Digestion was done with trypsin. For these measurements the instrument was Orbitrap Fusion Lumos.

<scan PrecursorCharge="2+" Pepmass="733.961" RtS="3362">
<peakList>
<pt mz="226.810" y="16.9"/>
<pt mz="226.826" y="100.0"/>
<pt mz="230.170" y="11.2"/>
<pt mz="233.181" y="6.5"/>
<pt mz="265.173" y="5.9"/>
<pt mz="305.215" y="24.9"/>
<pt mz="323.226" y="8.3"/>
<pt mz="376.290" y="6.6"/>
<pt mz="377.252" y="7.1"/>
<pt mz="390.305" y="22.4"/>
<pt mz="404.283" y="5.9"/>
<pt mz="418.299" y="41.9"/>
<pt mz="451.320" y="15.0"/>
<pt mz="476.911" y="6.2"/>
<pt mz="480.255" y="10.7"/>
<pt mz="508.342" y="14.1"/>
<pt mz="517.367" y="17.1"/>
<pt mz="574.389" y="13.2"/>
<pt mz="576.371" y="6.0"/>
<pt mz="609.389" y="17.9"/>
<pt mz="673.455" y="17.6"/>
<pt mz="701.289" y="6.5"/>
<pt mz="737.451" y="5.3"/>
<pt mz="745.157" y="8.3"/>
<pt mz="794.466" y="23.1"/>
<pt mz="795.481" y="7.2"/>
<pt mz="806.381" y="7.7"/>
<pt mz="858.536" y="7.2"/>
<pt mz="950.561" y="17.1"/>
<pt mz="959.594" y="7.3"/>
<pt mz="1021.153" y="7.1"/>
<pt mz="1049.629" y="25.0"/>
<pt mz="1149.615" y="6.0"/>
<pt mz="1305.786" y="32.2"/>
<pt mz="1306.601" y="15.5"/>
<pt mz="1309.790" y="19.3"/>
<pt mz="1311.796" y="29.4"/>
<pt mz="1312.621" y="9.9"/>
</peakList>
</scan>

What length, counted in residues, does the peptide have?
Residue count: 9.

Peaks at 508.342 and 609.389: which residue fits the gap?
Gap 101.047: threonine (T), residue mass 101.048.

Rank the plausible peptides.
1. [+304.2071]-IVGVGQTGK[+304.2071], probability 99%

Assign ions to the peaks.
451.320 (y1), 508.342 (y2), 609.389 (y3), 737.451 (y4), 794.466 (y5), 950.561 (y7), 1049.629 (y8), 418.299 (b1), 517.367 (b2), 574.389 (b3), 673.455 (b4), 858.536 (b6), 959.594 (b7), 390.305 (a1), 305.215 (tag ion)

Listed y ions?
y1, y2, y3, y4, y5, y7 and y8.

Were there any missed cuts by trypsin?
The peptide contains none.

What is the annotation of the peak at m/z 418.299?
mz=418.299; ion=b1; description=the first residue (I), charge 1+